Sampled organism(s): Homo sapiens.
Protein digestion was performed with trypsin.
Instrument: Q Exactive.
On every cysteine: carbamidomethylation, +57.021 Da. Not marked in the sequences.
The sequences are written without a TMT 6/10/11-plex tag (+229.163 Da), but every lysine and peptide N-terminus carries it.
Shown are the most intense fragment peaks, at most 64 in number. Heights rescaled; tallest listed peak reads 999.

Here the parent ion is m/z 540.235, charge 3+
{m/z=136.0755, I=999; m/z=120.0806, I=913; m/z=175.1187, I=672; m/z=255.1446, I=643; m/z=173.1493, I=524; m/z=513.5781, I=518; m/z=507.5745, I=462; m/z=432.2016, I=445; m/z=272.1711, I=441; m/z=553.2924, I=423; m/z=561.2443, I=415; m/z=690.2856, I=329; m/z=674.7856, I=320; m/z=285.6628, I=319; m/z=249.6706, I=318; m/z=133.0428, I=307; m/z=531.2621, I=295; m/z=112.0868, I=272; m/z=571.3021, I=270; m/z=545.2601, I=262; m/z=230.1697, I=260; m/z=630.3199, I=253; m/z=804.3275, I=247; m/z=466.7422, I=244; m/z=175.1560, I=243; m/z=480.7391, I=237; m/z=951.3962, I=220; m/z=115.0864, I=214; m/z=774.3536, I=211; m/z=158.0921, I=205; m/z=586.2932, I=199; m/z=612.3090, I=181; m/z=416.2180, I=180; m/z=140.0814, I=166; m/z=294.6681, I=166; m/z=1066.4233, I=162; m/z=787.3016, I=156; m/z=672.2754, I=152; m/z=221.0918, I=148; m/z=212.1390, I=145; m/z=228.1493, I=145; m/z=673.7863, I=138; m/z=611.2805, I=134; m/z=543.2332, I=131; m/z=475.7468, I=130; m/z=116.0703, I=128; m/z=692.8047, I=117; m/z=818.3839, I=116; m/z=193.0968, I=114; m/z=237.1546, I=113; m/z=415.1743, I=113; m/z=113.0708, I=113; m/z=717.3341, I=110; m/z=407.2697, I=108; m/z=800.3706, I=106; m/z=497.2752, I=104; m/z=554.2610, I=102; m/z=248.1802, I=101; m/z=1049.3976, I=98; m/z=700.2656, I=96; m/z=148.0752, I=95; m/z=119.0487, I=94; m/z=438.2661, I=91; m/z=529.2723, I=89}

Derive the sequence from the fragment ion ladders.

The precursor ion at m/z 540.235 carries charge 3+, so its neutral mass is 1617.683 Da.

Series: y; read from: C-terminus; start: water plus a proton (19.018):
y1 175.1187: +156.1009 = R
y2 272.1711: +97.0524 = P
y3 432.2016: +160.0305 = C(+57.02)
y4 561.2443: +129.0427 = E
y5 690.2856: +129.0413 = E
y6 804.3275: +114.0419 = N
y7 951.3962: +147.0687 = F
y8 1066.4233: +115.0271 = D
From: last y ion; to: whole peptide (MH+); difference: 552.27 = a gap that could be C(+57.02) + Y, after taking off the terminal +229.16

These singly charged ions give only part of the sequence: [gap 552.27]DFNEECPR.

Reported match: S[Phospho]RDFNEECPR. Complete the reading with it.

[TMT6plex]-S[Phospho]R accounts for the 552.27 gap (calc. 552.262).
Its calculated mass is 1617.681 Da, and the precursor gives 1617.683.

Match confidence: firm, 99%
Peak labels: {"112.0868": "immonium R-NH3", "120.0806": "immonium F", "133.0428": "immonium C(cam)", "158.0921": "y1-NH3", "175.1187": "y1", "228.1493": "b2-H3PO4 2+", "230.1697": "intact tag", "255.1446": "y2-NH3", "272.1711": "y2", "285.6628": "b3-H3PO4 2+", "415.1743": "y3-NH3", "416.2180": "b5-H3PO4 2+", "432.2016": "y3", "480.7391": "b6-H3PO4 2+", "507.5745": "prec-H3PO4 3+", "543.2332": "y4-H2O", "545.2601": "b7-H3PO4 2+", "561.2443": "y4", "672.2754": "y5-H2O", "690.2856": "y5", "787.3016": "y6-NH3", "804.3275": "y6", "951.3962": "y7", "1049.3976": "y8-NH3", "1066.4233": "y8"}